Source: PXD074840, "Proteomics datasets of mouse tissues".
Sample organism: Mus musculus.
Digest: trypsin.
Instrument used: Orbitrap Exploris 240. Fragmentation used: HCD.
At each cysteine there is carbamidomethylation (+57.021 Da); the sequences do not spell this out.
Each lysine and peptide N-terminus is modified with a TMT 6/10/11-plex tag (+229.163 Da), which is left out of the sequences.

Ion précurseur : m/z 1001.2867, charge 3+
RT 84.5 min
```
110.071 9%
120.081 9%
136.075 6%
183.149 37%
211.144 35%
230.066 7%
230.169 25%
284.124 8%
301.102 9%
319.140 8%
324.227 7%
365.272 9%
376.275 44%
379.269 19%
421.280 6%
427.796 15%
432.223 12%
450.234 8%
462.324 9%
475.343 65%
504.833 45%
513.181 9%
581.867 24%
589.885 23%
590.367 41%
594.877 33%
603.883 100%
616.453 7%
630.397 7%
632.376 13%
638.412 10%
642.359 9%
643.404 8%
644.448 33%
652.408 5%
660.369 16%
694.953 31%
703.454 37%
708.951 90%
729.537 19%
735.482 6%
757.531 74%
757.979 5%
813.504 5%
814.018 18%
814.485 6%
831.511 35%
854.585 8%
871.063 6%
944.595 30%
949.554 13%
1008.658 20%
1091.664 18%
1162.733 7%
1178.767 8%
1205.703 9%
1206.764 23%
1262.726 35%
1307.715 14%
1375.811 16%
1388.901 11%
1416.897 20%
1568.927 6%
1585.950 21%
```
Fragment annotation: 376.275 (y1 +K) | 475.343 (y2 +V) | 590.367 (y3 +D) | 703.454 (y4 +I) | 831.511 (y5 +Q) | 944.595 (y6 +L) | 1091.664 (y7 +F) | 1205.703 (y8 +N) | 1262.726 (y9 +G) | 1375.811 (y10 +I) | 1585.950 (y12 +PI) | 644.448 (b2 +GK) | 757.531 (b3 +L) | 379.269 (b3++) | 854.585 (b4 +P) | 427.796 (b4++) | 1008.658 (b6 +PG) | 504.833 (b6++) | 1206.764 (b8 +PT) | 603.883 (b8++) | 652.408 (b9++ +P) | 1416.897 (b10 +L) | 708.951 (b10++) | 814.018 (b12++ +PI) | 813.504 (y5-H2O) | 814.485 (y5-NH3) | 1568.927 (y12-NH3) | 594.877 (b8-H2O++) | 643.404 (b9-H2O++) | 616.453 (a2) | 729.537 (a3) | 1178.767 (a8) | 1388.901 (a10) | 183.149 (int(LP-CO)) | 211.144 (int(LP)) | 319.140 (int(GNF)) | 324.227 (int(LPI)) | 421.280 (int(PLPI)) | 432.223 (int(IGNF)) | 450.234 (int(PPGPT)) | 642.359 (int(PIIGNF)) | 120.081 (imm F) | 230.169 (tag ion)
Ranking:
1) GKLPPGPTPLPIIGNFLQIDVK, 99%
Calculated mass: 3000.8348 Da
Error: +1.1 ppm
Explained intensity: 82%
Backbone bonds with an ion: 17 of 21
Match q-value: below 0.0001
Source protein: Cytochrome P450 2C29 (Cyp2c29, Q64458)
Location: 27-48
Taxon: Mus musculus
Precursor neutral mass: 3000.838 Da
Residues whose order the peaks leave open: G1-K2, P5-G6, P7-T8, P11-I12